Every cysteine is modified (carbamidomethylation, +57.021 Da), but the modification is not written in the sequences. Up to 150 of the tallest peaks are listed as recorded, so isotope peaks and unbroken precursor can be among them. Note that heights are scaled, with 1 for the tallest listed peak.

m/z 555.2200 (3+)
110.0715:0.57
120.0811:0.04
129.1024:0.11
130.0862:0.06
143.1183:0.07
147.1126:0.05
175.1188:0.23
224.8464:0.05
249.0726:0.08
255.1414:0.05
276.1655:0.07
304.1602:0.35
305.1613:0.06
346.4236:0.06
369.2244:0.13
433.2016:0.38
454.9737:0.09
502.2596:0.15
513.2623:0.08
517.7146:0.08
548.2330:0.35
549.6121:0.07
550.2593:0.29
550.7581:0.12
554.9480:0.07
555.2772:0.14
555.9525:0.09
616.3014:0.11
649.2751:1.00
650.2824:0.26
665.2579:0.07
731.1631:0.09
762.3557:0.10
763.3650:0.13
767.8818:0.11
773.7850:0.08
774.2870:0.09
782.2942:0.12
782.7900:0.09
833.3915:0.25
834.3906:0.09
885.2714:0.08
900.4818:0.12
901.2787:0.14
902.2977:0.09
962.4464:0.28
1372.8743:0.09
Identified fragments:
- 175.12: y1+ +R
- 304.16: y2+ +E
- 433.20: y3+ +E
- 548.23: y4+ +D
- 649.28: y5+ +T
- 762.36: y6+ +I
- 833.39: y7+ +A
- 962.45: y8+ +E
- 550.26: y9++ +H
- 665.26: y11-NH3++
- 110.07: immonium H
- 305.16: y2+ isotope
- 550.76: y9++ isotope
- 650.28: y5+ isotope
- 834.39: y7+ isotope
Sequences that fit:
1. (+42.01)-CDSCHEAITDEER: 90%
Elemental formula: C63H98N20O29S2; Bond coverage: 9 of 12; Species: Homo sapiens; Observed mass: 1662.638 Da

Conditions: The sample was obtained from Homo sapiens. The spectra were recorded with HCD fragmentation.